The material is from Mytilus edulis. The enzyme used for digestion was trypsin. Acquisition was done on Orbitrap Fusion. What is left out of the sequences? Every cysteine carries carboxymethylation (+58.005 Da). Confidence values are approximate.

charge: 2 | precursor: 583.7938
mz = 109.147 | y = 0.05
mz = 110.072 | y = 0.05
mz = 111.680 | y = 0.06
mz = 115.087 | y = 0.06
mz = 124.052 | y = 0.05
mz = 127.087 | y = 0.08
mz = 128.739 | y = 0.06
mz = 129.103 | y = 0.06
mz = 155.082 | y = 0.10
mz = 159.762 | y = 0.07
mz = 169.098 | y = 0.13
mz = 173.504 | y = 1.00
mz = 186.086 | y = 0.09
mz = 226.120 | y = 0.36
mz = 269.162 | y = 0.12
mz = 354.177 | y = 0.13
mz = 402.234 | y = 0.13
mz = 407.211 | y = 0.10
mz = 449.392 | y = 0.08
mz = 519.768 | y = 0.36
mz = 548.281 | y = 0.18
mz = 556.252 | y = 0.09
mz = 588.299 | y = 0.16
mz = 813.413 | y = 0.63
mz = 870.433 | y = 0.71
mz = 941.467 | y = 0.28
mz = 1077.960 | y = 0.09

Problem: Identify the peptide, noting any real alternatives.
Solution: AGPAGPQGETGPK
Reliability: almost certain, 99%
Could also be: n/a

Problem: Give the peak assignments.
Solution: 870.433 (y9), 813.413 (y8), 519.768 (y11 2+), 226.120 (b3), 941.467 (y10), 548.281 (y12 2+), 588.299 (y6), 169.098 (int PA), 402.234 (y4), 354.177 (b5), 155.082 (int GP), 407.211 (y8 2+), 186.086 (int QG), 127.087 (int GP-CO), 129.103 (y1-H2O)

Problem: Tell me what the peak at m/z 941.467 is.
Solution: m/z 941.467 is identified as y10, representing the last 10 residues (AGPQGETGPK), charge 1+.